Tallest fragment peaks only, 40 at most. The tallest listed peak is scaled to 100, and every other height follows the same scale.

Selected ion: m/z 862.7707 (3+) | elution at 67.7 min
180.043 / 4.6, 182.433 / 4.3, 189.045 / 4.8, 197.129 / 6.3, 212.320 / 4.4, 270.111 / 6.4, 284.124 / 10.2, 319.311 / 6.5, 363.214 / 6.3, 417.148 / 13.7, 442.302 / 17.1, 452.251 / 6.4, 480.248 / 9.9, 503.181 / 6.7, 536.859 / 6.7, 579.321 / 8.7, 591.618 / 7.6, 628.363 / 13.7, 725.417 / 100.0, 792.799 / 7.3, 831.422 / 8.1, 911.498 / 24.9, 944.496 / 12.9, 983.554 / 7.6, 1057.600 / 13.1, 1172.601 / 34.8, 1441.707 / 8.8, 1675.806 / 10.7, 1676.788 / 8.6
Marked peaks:
197.129: internal PV
284.124: internal PGE
363.214: y7^2
442.302: y4
628.363: y6
725.417: y7
831.422: b7
911.498: y8
944.496: b8
1172.601: b10
1441.707: b13
1675.806: b15
Candidates, best first:
- AFQFLSHILDPDGYAWPGEPVVK	strong, 90%
Monoisotopic mass: 2585.2955 Da
Precursor error: -2.0 ppm
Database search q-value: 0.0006
Taxon: Pseudoramibacter alactolyticus
Precursor neutral mass: 2585.290 Da
Order not fixed by the main ion series: A1-H7, L9-D10, P11-G13, Y14-A15, G18-E19, P20-K23

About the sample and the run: The study's record names Anaerostipes caccae and Pseudoramibacter alactolyticus. Sample conditions: material: cells; time: mid-exponential phase. The enzyme used for digestion was trypsin. MS2 spectra: HCD, acquired on Q Exactive.